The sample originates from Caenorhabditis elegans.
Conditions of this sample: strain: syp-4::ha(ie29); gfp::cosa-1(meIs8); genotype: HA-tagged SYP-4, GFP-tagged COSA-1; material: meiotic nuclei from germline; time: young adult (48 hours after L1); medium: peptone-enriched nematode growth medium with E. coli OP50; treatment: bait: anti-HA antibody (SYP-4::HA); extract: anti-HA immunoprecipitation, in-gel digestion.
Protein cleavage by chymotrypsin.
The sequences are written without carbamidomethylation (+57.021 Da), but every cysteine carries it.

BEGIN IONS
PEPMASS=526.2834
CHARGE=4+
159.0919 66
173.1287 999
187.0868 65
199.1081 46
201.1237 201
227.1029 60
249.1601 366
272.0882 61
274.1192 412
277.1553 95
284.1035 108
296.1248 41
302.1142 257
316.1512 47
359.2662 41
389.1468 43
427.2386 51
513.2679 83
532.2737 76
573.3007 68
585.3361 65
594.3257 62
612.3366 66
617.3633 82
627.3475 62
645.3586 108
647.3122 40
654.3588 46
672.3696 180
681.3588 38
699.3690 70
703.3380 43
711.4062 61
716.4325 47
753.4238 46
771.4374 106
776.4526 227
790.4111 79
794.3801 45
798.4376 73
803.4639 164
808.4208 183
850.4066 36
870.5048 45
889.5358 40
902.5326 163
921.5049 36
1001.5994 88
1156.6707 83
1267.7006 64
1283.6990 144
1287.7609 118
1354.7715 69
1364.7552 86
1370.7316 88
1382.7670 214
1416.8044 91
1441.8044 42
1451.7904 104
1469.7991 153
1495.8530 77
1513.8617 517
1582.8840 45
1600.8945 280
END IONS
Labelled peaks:
| m/z | ion |
|---|---|
| 159.0919 | Imm-W |
| 173.1287 | a2 |
| 201.1237 | b2 |
| 316.1512 | b3 |
| 359.2662 | y3 |
| 389.1468 | internal DWS |
| 513.2679 | internal PEGTK |
| 612.3366 | internal PEGTKV |
| 716.4325 | y7 |
| 803.4639 | y8 |
| 902.5326 | y9 |
| 1001.5994 | y10 |
| 1287.7609 | y13 |
| 1416.8044 | y14 |
| 1495.8530 | y15-H2O |
| 1513.8617 | y15 |
| 1582.8840 | y16-H2O |
| 1600.8945 | y16 |
Candidate sequences:
1. TVDWSPEGTKVVSGGKDKVL [0.99]
Chemical formula: C93H152N24O31 | Backbone bonds with an ion: 11 of 19 | Protein: NLE domain-containing protein (gldi-1, Q9TYV3) | Position in protein: 449-468 | Organism: Caenorhabditis elegans | Observed mass: 2101.104 Da | Stretches of unproven order: T1-V2, G8-K10, G14-D17, K18-L20